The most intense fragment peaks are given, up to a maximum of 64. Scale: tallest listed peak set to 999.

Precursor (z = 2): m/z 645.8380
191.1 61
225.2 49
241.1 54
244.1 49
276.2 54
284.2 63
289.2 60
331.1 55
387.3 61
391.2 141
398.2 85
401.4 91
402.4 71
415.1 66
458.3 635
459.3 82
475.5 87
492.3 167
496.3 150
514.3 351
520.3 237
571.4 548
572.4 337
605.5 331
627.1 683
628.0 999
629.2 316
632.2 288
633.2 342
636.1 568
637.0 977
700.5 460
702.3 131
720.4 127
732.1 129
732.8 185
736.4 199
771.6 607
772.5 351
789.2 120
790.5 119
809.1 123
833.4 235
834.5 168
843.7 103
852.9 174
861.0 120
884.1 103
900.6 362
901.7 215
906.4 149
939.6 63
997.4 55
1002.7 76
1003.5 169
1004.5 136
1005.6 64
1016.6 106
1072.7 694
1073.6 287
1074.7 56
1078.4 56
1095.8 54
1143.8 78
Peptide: FAGDEAELGIIR
Certainty: 99%
Modifications: none
Molecular formula: C57H91N15O19
Monoisotopic mass: 1289.6616 Da
Precursor mass error: -0.1 ppm
Cleavages seen: 10 of 11
Measured neutral mass: 1289.661 Da
Labelled peaks:
401.4,y3 +IIR
458.3,y4 +G
571.4,y5 +L
700.5,y6 +E
771.6,y7 +A
900.6,y8 +E
1072.7,y10 +GD
1143.8,y11 +A
276.2,b3 +FAG
391.2,b4 +D
520.3,b5 +E
720.4,b7 +AE
833.4,b8 +L
1003.5,b10 +GI
702.3,b7-H2O
191.1,a2
492.3,a5
637.0,p-H2O++
459.3,y4 isotope
772.5,y7 isotope
901.7,y8 isotope
1004.5,b10 isotope
1073.6,y10 isotope

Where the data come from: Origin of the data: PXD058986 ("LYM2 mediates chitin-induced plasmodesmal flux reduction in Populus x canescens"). Source species: Populus tremula x Populus alba. Recorded for this sample: strain: INRA 717-1B4; material: leaf; extract: chitin bead affinity pull-down, SDS-PAGE gel slice in-gel tryptic digest. Proteins were cut into peptides with trypsin. Instrument of acquisition: LTQ Orbitrap Velos. Fragment tolerance: 0.5 m/z.